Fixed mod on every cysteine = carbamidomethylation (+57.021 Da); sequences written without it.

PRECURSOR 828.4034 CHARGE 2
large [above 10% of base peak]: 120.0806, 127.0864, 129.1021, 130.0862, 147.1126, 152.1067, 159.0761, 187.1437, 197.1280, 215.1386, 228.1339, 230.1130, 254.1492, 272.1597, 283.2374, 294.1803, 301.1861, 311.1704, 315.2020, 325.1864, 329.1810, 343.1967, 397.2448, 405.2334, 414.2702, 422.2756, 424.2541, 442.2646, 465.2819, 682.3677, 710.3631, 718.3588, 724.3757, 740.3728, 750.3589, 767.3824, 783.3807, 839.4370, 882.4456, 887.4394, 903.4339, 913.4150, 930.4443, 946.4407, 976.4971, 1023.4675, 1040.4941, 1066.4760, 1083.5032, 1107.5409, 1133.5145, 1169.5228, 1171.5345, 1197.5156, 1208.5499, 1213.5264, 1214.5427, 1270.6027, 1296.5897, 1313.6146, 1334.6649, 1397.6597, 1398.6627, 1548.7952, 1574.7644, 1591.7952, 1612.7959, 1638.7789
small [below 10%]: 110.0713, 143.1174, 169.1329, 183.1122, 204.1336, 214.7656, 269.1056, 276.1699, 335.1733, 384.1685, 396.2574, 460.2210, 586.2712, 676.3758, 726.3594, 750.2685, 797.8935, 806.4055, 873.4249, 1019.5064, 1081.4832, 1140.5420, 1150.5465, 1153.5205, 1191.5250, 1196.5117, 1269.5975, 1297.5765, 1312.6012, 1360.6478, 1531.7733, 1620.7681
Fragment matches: [(147.11, "y1+"), (294.18, "y2+"), (465.28, "y3+"), (726.36, "y5+"), (783.38, "y6+"), (946.44, "y7+"), (1083.50, "y8+"), (1214.54, "y9+"), (1313.61, "y10+"), (215.14, "b2+"), (272.16, "b3+"), (343.20, "b4+"), (442.26, "b5+"), (710.36, "b7+"), (873.42, "b8+"), (930.44, "b9+"), (1191.53, "b11+"), (129.10, "y1-H2O+"), (130.09, "y1-NH3+"), (276.17, "y2-H2O+"), (882.45, "y7-CH4SO+"), (1019.51, "y8-CH4SO+"), (1066.48, "y8-NH3+"), (1150.55, "y9-CH4SO+"), (1197.52, "y9-NH3+"), (1296.59, "y10-NH3+"), (197.13, "b2-H2O+"), (254.15, "b3-H2O+"), (325.19, "b4-H2O+"), (424.25, "b5-H2O+"), (187.14, "a2+"), (315.20, "a4+"), (414.27, "a5+"), (682.37, "a7+"), (228.13, "int. GAV"), (230.11, "int. TGA"), (329.18, "int. TGAV"), (110.07, "immonium H"), (120.08, "immonium F")]
Best candidate: LTGAVMHYGNM(+15.99)K(+43.01)FK
Estimated probability: 0.90
Modified residues: oxidation on M11 and carbamylation on K12; Formula: C73H114N20O20S2; Precursor mass error: -2.2 ppm; Explained intensity: 51%; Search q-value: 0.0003; Neutral mass: 1654.792 Da

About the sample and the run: The biological source of the sample is Mus musculus. The study asks how reduced PABPN1 levels cause muscle wasting by comparing proteome and acetylome of mouse muscles expressing shRNA against PABPN1 with control muscles. Acetylated peptides were enriched with anti-acetyl-lysine beads and analysed alongside total proteomes. Sample details: genotype: PABPN1 knockdown (shRNA); extract: acetyl-lysine peptide enrichment. The enzyme used for digestion was trypsin. The instrument in this experiment was Q Exactive.